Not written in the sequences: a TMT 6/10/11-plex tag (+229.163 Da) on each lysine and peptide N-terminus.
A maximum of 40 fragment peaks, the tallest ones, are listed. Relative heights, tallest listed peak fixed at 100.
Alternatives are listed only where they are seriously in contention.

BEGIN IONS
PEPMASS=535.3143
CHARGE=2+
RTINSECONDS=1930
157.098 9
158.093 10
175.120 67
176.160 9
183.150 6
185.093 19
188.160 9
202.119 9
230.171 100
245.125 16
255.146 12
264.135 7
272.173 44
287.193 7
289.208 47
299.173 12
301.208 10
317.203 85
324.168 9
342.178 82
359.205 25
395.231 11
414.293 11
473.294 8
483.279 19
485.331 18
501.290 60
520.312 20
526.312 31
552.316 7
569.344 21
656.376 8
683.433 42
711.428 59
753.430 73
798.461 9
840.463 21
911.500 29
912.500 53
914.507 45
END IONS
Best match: SPSPLPSR, near certain
Modified residues: only the fixed ones
Formula: C44[13C]4H81N12[15N]O14
Precursor mass error: +0.9 ppm
Explained intensity: 70%
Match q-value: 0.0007
Residues the ladder does not order: P4-L5, P6-S7
Peak assignments: 230.171 = whole tag, 317.203 = b1, 342.178 = y3-17, 753.430 = y7, 175.120 = y1, 501.290 = b3, 711.428 = b5, 289.208 = a1, 683.433 = a5, 526.312 = precursor-18^2, 359.205 = y3, 569.344 = y5, 483.279 = b3-18, 185.093 = int(PS), 245.125 = y2-17, 395.231 = int(PSPL), 158.093 = y1-17, 157.098 = int(PS-28), 473.294 = a3, 656.376 = y6, 552.316 = y5-17

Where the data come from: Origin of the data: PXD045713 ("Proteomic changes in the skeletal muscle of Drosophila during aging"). Organism: Drosophila melanogaster. The protein sample was treated with trypsin for digestion. The measurements used Orbitrap Fusion as the mass spectrometer and HCD for fragmentation.